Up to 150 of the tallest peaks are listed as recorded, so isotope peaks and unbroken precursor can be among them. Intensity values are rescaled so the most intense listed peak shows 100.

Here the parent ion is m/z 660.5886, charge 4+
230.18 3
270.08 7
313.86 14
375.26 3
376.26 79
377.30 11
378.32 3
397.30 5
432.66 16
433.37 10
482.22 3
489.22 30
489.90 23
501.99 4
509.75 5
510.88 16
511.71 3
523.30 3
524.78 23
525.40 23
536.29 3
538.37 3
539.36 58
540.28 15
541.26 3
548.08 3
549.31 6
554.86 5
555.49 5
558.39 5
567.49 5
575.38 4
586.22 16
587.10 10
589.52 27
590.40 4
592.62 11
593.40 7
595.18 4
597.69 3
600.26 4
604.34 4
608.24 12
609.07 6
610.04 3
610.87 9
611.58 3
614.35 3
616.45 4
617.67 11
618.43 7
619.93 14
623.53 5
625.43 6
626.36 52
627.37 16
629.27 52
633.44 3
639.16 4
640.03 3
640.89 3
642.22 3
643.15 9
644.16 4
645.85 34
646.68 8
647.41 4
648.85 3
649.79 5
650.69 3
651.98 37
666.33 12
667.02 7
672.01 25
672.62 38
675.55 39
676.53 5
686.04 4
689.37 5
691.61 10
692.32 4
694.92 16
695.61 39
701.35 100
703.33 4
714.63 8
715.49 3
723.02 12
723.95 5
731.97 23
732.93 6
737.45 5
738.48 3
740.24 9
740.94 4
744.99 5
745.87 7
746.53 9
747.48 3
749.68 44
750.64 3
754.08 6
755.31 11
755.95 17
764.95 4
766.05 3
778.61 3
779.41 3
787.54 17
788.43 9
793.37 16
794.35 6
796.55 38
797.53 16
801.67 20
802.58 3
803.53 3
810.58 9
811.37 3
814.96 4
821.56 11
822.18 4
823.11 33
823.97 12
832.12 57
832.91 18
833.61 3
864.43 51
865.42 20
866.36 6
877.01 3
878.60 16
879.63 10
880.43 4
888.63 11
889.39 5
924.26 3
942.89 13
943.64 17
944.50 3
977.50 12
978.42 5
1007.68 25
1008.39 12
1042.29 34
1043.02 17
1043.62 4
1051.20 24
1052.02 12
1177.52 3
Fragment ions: no assignments
Match: no peptide assigned
Neutral mass: 2638.325 Da

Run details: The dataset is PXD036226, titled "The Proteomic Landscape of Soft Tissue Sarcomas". Source species: Homo sapiens. FFPE deparaffinisation, heat lysis, FASP trypsin digestion, TMT 11-plex labelling with pooled reference (131C), high-pH reversed-phase fractionation into 10 fractions, nanoLC on C18 50 cm, Orbitrap Fusion Lumos SPS-MS3. The enzyme used for digestion was trypsin. Instrument = Orbitrap Fusion Lumos; fragmentation = CID. Fragment tolerance: 0.5 m/z.